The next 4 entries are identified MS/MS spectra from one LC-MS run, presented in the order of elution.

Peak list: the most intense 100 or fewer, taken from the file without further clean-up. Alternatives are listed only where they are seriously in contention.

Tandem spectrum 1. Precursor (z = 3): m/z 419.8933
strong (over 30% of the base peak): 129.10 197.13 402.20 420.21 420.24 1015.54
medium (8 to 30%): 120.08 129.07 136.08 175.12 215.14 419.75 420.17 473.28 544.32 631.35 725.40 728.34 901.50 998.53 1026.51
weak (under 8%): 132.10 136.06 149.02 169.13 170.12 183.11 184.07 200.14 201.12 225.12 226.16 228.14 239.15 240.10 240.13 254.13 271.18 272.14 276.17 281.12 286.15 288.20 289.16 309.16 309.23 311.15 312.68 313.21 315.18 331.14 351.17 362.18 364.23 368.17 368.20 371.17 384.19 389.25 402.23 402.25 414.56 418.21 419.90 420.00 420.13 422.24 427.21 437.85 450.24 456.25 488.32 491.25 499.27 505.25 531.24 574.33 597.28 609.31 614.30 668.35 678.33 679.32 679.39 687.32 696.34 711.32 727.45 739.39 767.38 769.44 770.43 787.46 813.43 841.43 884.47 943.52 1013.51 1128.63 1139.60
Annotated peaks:
y1 +R: 175.12
y2 +I: 288.20
y3 +N: 402.25
y4 +A: 473.28
y5 +A: 544.32
y6 +S: 631.35
y7 +R: 787.46
y8 +N: 901.50
y9 +N: 1015.54
y10 +I: 1128.63
y2-NH3: 271.18
y8-NH3: 884.47
y9-H2O++: 499.27
b2-H2O: 225.12
b5-H2O: 609.31
b6-H2O: 696.34
b7-H2O: 767.38
a2: 215.14
IN-CO internal: 200.14
IN internal: 228.14
RSA internal: 315.18
Best hit: EINNRSAANIR
Assignment confidence: confident, 99%
Bond coverage: 10 of 10

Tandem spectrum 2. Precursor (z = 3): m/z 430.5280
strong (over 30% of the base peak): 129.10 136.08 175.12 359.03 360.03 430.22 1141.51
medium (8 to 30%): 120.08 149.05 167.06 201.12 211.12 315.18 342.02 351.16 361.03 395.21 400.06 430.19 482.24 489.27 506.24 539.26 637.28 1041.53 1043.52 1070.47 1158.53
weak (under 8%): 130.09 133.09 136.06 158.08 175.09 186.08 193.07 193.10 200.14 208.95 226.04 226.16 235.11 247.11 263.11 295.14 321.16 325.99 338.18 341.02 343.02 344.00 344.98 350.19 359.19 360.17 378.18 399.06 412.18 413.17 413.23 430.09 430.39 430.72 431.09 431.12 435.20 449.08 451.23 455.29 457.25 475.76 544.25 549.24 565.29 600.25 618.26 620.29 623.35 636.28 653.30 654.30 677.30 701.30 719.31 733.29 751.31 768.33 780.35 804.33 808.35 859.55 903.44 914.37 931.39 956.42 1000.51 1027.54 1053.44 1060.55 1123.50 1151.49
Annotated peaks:
y1 +R: 175.12
y2 +Y: 338.18
y3 +G: 395.21
y4 +S: 482.24
y5 +G: 539.26
y6 +N: 653.30
y7 +D: 768.33
y8 +Y: 931.39
y9++ +R: 544.25
y10 +A: 1158.53
b3 +MAR: 359.19
b5 +YD: 637.28
b7 +NG: 808.35
y2-NH3: 321.16
y3-NH3: 378.18
y6-NH3: 636.28
y8-NH3: 914.37
y9-NH3: 1070.47
y10-NH3: 1141.51
a2: 175.09
a7: 780.35
RYD internal: 435.20
ARYD internal: 506.24
RYDN internal: 549.24
imm. Y: 136.08
y6 13C: 654.30
Best hit: MARYDNGSGYR
Assignment confidence: confident, 99%
Bond coverage: 10 of 10

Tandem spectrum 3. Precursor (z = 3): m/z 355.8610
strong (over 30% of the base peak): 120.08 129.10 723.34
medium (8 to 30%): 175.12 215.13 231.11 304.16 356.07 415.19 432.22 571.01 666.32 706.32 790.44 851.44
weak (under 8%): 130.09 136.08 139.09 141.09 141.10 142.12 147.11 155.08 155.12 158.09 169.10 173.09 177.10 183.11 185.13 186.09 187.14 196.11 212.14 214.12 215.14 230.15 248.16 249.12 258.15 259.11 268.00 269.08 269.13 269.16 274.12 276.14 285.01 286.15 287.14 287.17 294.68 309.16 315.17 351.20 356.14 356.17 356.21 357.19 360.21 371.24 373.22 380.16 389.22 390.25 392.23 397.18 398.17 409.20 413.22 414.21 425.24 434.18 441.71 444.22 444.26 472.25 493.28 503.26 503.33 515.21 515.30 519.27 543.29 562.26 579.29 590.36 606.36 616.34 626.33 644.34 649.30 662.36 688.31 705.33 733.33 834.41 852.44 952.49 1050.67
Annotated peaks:
y1 +R: 175.12
y2 +E: 304.16
y3 +Q: 432.22
y4 +F: 579.29
y5 +S: 666.32
y6 +G: 723.34
y7 +K: 851.44
y8 +T: 952.49
b2 +LT: 215.14
y1-NH3: 158.09
y2-H2O: 286.15
y2-NH3: 287.14
y3-H2O: 414.21
y3-NH3: 415.19
y4-NH3: 562.26
y5-NH3: 649.30
y6-H2O: 705.33
y6-NH3: 706.32
y7-NH3: 834.41
b6-H2O: 616.34
a2: 187.14
TK-H2O internal: 212.14
TK internal: 230.15
TKG-H2O internal: 269.16
FQ internal: 276.14
TKG internal: 287.17
imm. F: 120.08
y7 13C: 852.44
Best hit: LTKGSFQER
Assignment confidence: confident, 99%
Bond coverage: 8 of 8

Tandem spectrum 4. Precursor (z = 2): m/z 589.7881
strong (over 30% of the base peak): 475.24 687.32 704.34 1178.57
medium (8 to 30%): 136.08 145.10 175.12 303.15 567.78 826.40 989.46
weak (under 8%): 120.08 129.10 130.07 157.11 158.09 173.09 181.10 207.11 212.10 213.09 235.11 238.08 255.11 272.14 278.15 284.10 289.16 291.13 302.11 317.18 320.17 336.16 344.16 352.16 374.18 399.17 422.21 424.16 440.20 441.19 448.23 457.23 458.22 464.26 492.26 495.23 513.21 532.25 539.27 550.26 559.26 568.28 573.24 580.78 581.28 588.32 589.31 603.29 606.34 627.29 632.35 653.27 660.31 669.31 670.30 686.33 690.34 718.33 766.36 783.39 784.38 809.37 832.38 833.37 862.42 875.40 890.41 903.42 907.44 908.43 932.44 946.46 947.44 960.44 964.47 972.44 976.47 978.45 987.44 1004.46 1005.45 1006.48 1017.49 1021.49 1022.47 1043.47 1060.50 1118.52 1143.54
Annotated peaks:
y1 +R: 175.12
y2 +N: 289.16
y3 +W: 475.24
y5 +PD: 687.32
y5++: 344.16
y6++ +R: 422.21
y7 +Y: 1006.48
y8++ +A: 539.27
b2 +TA: 173.09
b3 +Y: 336.16
b4 +R: 492.26
b6 +PD: 704.34
b7 +W: 890.41
b8 +N: 1004.46
y1-H2O: 157.11
y1-NH3: 158.09
y2-NH3: 272.14
y3-H2O: 457.23
y3-NH3: 458.22
y4-NH3: 573.24
y5-H2O: 669.31
y5-NH3: 670.30
y6-NH3: 826.40
y7-NH3: 989.46
y7-NH3++: 495.23
y8-NH3: 1060.50
b6-H2O: 686.33
b8-NH3: 987.44
a2: 145.10
a4: 464.26
a7: 862.42
a8: 976.47
parent-H2O++: 580.78
parent-NH3++: 581.28
parent: 1178.57
AY-CO internal: 207.11
PD internal: 213.09
AY internal: 235.11
DW internal: 302.11
YR internal: 320.17
PDW internal: 399.17
PDWN internal: 513.21
YRPD internal: 532.25
imm. Y: 136.08
Best hit: TAYRPDWNR
Assignment confidence: confident, 99%
Bond coverage: 7 of 8

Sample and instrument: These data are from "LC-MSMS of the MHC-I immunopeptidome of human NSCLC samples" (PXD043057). Sample species: Homo sapiens. Protease digestion: not performed. Measurements were performed with orbitrap as the instrument.